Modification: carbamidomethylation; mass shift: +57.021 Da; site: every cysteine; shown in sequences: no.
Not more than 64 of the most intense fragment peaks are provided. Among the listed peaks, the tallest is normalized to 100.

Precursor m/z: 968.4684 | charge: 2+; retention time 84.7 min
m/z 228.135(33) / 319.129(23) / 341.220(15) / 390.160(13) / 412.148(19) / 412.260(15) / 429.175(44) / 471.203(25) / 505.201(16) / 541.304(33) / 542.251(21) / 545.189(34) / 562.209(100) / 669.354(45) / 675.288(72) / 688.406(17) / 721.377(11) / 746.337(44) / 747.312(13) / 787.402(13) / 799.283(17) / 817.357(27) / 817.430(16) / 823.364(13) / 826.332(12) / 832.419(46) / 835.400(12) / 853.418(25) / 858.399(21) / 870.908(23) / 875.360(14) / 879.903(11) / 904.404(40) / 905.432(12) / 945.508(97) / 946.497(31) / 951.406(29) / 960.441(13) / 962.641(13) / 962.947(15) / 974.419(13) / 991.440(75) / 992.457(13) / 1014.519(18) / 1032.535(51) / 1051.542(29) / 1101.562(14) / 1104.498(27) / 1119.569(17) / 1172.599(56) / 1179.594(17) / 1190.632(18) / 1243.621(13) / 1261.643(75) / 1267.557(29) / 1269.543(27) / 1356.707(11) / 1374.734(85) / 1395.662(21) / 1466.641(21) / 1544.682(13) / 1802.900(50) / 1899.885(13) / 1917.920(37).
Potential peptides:
* VQLAEQYLSSAALGDANAD | confident
Mods: none
Calculated monoisotopic mass: 1934.9222 Da
Precursor error: +0.1 ppm
Matched intensity: 65%
Bonds covered: 15 of 18
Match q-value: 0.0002
Measured neutral mass: 1934.922 Da
Peak annotations: 319.13 is y3 | 390.16 is y4 | 562.21 is y6 | 675.29 is y7 | 746.34 is y8 | 817.36 is y9 | 904.40 is y10 | 991.44 is y11 | 1104.50 is y12 | 1267.56 is y13 | 1395.66 is y14 | 228.14 is b2 | 341.22 is b3 | 412.26 is b4 | 541.30 is b5 | 669.35 is b6 | 832.42 is b7 | 945.51 is b8 | 1032.54 is b9 | 1119.57 is b10 | 1261.64 is b12 | 1374.73 is b13 | 1802.90 is b18 | 545.19 is y6-NH3 | 974.42 is y11-NH3 | 1014.52 is b9-H2O | 1101.56 is b10-H2O | 1172.60 is b11-H2O | 1243.62 is b12-H2O | 1356.71 is b13-H2O

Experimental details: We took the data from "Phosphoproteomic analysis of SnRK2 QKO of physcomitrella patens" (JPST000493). Conditions of this sample: organism: Physcomitrella patens. Proteolytic enzyme: trypsin. Acquired on TripleTOF 5600.